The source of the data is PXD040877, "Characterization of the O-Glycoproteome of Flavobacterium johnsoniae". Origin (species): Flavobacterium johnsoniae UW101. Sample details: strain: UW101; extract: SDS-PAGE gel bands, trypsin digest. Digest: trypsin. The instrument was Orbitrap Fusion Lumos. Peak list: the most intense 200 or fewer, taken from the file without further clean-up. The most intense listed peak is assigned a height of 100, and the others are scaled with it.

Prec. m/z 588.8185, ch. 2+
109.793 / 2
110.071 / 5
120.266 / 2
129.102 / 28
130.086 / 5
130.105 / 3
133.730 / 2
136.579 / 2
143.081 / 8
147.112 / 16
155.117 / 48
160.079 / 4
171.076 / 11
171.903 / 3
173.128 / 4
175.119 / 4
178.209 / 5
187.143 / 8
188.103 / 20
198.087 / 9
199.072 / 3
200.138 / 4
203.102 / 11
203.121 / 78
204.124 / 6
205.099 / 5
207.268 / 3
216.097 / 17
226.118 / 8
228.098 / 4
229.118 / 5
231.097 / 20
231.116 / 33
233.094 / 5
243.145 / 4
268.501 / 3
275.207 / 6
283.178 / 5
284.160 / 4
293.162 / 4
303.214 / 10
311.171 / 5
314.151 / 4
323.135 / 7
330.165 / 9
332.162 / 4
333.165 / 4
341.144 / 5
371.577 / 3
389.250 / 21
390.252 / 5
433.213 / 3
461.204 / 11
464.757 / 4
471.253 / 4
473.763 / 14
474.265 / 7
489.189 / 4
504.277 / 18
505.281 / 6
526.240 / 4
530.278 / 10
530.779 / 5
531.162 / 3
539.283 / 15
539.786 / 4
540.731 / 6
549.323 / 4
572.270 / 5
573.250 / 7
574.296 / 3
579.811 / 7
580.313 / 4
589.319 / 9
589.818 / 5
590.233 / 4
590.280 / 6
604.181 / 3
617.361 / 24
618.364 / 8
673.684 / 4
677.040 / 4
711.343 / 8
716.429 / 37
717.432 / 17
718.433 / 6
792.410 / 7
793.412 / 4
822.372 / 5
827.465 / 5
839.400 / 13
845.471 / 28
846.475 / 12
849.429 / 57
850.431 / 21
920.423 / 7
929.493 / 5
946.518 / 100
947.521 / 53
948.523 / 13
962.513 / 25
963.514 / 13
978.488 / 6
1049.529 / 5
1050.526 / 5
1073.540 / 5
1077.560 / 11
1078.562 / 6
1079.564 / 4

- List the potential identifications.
  VMTEVLDNKK
P(correct): 99%
Other possibilities: none close

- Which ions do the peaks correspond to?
  946.518 → y8
203.121 → a2
947.521 → y8 13C
716.429 → y6
231.116 → b2
845.471 → y7
129.102 → y1-H2O
617.361 → y5
389.250 → y3
231.097 → int TE
504.277 → y4
717.432 → y6 13C
147.112 → y1
539.283 → y9++
473.763 → y8++
948.523 → y8 13C2
846.475 → y7 13C
1077.560 → y9
461.204 → b4
203.102 → int TE-CO
530.278 → y9-H2O++
330.165 → int TEV
618.364 → y5 13C
474.265 → y8++ 13C
579.811 → prec-H2O++
275.207 → y2
505.281 → y4 13C
1078.562 → y9 13C
204.124 → a2 13C
718.433 → y6 13C2
827.465 → y7-H2O
929.493 → y8-NH3
390.252 → y3 13C
229.118 → int EV
530.779 → y9-H2O++ 13C
205.099 → int MT-CO
130.086 → y1-NH3
233.094 → int MT
471.253 → int LDNK
464.757 → y8-H2O++
539.786 → y9++ 13C
332.162 → b3
1079.564 → y9 13C2
314.151 → b3-H2O
243.145 → int NK
580.313 → prec-H2O++ 13C
433.213 → a4
130.105 → y1-H2O 13C
Probable second peptide in the scan: NTIGNETSTIK/2 at m/z 589.31, with b2 216.097, y5 549.323, y7 792.410, y8 849.429, y9 962.513